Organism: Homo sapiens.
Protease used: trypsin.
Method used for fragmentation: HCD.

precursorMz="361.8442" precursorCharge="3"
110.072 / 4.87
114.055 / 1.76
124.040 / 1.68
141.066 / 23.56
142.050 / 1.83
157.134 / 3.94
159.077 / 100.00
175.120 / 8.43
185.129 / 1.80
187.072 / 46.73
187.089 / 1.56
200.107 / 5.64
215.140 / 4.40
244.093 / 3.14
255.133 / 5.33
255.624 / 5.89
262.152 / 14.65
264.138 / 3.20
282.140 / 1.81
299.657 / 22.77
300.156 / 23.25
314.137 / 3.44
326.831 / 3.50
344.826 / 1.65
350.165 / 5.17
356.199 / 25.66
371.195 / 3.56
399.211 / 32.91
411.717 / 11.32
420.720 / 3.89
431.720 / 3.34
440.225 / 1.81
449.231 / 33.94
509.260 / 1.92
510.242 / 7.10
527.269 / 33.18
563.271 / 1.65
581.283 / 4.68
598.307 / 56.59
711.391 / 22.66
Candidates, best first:
1. DAGELAQHSR, 0.99
Modifications: none
Share of listed intensity explained: 90%
Backbone bonds with an ion: 8 of 9
Source protein: Zinc finger protein 581 (ZNF581, Q9P0T4)
Protein's organism: Homo sapiens
Fragment assignments: a2 = 159.077, y5 = 598.307, b2 = 187.072, y8++ = 449.231, y4 = 527.269, y3 = 399.211, y6++ = 356.199, internal GEL = 300.156, y5++ = 299.657, y6 = 711.391, y2 = 262.152, y7-H2O++ = 411.717, y1 = 175.120, y4-NH3 = 510.242, y4-NH3++ = 255.624, y3++ = 200.107, y4-H2O++ = 255.133, immonium H = 110.072, y5-NH3 = 581.283, internal LA-CO = 157.134, y7++ = 420.720, internal AGEL = 371.195, y4++ = 264.138, b3 = 244.093, y4-H2O = 509.260, y8-H2O++ = 440.225, internal LA = 185.129